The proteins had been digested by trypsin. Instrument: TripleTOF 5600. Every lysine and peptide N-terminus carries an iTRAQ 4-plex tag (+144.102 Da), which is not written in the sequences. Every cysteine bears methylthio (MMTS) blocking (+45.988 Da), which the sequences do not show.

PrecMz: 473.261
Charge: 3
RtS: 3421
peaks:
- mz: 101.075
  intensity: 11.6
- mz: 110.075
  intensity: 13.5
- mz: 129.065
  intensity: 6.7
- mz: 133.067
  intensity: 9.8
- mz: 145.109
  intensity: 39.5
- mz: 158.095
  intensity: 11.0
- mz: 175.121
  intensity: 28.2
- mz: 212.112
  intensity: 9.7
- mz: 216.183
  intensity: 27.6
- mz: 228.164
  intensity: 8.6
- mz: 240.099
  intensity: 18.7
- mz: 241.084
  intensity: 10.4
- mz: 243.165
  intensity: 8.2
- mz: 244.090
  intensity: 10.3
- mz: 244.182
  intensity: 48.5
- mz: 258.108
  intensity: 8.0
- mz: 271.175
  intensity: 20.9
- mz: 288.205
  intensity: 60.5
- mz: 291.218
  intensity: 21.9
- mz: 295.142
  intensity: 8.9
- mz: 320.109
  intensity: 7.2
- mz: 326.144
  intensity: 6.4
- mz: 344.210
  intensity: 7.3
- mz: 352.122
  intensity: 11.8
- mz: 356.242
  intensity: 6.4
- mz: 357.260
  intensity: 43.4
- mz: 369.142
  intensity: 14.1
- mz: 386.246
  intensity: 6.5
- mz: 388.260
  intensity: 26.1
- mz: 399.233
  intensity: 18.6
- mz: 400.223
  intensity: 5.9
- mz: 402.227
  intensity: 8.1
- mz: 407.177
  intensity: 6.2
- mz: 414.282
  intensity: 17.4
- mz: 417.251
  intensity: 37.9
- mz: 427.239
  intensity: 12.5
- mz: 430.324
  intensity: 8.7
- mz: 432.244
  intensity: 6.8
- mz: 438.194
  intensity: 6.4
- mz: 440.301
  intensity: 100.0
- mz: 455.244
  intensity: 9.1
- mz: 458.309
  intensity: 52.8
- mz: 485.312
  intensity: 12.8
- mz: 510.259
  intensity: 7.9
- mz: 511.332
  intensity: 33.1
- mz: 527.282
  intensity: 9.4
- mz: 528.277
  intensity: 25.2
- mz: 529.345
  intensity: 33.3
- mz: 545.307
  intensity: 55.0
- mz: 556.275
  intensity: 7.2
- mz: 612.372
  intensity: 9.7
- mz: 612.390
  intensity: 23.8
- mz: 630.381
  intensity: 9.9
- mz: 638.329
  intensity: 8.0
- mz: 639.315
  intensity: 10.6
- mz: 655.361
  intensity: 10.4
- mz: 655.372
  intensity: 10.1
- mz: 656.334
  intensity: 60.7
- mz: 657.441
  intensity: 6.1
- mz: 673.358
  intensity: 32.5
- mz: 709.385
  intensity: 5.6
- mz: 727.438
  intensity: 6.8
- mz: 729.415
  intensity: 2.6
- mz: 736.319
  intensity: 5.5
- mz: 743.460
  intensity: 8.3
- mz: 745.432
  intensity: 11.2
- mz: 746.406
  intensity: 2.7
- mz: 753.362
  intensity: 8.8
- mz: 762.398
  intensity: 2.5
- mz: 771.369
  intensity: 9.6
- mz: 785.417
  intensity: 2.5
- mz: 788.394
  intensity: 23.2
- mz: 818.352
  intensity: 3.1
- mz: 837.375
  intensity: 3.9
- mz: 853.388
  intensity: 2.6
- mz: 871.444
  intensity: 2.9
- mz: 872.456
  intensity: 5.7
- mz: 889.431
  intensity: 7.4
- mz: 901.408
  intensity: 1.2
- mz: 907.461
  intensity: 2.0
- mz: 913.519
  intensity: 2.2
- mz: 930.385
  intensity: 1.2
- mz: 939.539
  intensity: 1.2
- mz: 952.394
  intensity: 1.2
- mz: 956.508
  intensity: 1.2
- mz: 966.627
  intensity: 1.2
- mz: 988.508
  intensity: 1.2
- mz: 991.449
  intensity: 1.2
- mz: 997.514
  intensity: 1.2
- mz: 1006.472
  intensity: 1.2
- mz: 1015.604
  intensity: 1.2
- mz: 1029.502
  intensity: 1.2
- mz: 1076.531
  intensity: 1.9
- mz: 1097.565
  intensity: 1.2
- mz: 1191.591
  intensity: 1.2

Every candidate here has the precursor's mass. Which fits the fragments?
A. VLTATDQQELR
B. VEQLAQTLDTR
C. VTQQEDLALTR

It's A: VLTATDQQELR.

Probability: 99%
Interpreted peaks:
b3-18 440.301
y5-17 656.334
y2 288.205
y4 545.307
b3 458.309
b1 244.182
b2 357.260
tag ion 145.109
y3 417.251
b4 529.345
b4-18 511.332
y5 673.358
y1 175.121
a1 216.183
y4-17 528.277
b5-18 612.390
y6 788.394
y2-17 271.175
internal QE-18 240.099
y3-18 399.233
b6 745.432
y1-17 158.095
y5-18 655.361
y6-17 771.369
internal QE 258.108
y7 889.431
y3-17 400.223
y7-18 871.444